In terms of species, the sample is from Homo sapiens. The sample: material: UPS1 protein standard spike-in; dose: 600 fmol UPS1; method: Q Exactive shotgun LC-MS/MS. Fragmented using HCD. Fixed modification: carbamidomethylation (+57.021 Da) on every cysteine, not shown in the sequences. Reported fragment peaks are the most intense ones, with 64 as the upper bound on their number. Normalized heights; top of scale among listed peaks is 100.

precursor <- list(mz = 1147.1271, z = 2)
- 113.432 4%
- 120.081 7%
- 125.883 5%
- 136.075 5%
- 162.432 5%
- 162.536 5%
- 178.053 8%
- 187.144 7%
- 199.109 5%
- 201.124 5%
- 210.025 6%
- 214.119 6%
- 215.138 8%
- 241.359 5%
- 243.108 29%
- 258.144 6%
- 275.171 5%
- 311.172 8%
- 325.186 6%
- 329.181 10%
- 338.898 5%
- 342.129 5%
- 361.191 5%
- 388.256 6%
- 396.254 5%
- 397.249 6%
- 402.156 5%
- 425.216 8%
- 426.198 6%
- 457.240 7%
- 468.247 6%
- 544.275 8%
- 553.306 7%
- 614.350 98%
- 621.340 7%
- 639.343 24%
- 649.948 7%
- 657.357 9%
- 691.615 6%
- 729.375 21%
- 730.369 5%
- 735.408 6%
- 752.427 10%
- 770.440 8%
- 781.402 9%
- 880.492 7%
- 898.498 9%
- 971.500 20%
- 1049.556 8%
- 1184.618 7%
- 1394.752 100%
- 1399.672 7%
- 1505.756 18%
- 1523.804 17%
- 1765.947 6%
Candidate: TINQSLLQPLNVEIDPEIQK picked at isotope +1
Match confidence: 0.90
Theoretical neutral mass: 2291.2373 Da | Matched intensity: 69% | Protein match: Keratin, type II cytoskeletal 1 (KRT1, P04264) | Position in protein: 156-175 | Order not shown by the fragments: T1-I2, P9-L10, N11-V12, E13-I14, P16-E17, Q19-K20
Fragment ions: 187.144 a2, 201.124 internal SL, 214.119 internal NV, 215.138 b2, 243.108 internal NQ, 258.144 y2-NH3, 275.171 y2, 311.172 b3-H2O, 325.186 internal PLN, 329.181 b3, 342.129 internal DPE, 388.256 y3, 457.240 b4, 468.247 internal PEIQ, 544.275 b5, 614.350 y5, 639.343 b6-H2O, 657.357 b6, 729.375 y6, 752.427 b7-H2O, 770.440 b7, 880.492 b8-H2O, 898.498 b8, 971.500 y8, 1184.618 y10, 1394.752 y12